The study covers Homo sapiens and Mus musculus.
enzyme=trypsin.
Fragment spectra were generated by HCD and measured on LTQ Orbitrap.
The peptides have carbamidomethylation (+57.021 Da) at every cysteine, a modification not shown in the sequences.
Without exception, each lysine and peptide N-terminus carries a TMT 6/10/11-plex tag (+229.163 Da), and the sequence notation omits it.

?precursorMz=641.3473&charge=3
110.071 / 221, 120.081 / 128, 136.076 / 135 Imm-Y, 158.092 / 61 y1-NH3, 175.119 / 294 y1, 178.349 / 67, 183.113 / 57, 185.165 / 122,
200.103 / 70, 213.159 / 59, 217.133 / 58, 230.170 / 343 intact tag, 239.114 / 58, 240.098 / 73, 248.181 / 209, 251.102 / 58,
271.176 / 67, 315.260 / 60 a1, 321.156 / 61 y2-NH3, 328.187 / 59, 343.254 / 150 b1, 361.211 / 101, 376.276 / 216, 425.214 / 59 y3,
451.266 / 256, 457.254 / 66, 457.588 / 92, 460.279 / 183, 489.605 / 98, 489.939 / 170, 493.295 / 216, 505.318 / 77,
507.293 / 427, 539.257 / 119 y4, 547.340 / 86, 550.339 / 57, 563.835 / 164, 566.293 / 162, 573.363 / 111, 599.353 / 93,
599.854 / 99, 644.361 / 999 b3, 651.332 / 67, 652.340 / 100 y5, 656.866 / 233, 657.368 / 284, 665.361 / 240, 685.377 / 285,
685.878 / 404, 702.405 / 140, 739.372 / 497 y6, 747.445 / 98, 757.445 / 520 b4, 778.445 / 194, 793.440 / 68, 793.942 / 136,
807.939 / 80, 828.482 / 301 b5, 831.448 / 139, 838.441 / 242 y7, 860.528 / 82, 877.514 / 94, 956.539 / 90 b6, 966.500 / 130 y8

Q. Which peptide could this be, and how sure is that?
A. IWDLAQQVSLNSYR
Estimated probability: 99%

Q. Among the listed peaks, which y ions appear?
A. y1, y3, y4, y5, y6, y7 and y8.